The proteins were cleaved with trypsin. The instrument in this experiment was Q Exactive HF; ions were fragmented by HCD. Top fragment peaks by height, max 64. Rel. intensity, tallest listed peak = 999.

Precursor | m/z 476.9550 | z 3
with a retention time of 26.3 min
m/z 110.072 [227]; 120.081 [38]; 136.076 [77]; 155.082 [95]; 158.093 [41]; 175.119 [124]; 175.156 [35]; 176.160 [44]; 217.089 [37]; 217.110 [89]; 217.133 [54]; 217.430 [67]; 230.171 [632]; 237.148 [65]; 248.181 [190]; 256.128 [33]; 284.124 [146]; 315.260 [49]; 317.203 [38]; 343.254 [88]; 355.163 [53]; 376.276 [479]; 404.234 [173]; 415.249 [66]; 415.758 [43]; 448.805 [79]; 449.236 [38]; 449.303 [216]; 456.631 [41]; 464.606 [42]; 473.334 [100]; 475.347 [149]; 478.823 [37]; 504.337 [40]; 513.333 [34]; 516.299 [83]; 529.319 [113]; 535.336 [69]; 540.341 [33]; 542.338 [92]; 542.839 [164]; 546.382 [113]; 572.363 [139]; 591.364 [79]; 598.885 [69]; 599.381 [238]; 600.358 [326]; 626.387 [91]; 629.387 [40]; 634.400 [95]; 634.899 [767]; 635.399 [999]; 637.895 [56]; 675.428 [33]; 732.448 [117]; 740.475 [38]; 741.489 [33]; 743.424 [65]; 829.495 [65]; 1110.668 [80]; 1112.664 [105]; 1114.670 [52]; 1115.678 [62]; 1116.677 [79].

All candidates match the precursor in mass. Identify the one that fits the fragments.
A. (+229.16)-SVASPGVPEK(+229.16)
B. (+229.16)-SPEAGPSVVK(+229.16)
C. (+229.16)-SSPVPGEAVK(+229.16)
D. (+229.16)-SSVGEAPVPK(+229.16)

The answer is C. b and y ion matches: 3 for A, 4 for B, 11 for C and 6 for D.

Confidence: confident, 99%
Peak labels: whole tag (230.171), int PGE (284.124), b1 (317.203), int PGEA (355.163), y1 (376.276), b2 (404.234), y6++ (415.249), y2 (475.347), y3 (546.382), a4 (572.363), b4 (600.358), y4 (675.428), y5 (732.448), y6 (829.495), y9 (1112.664)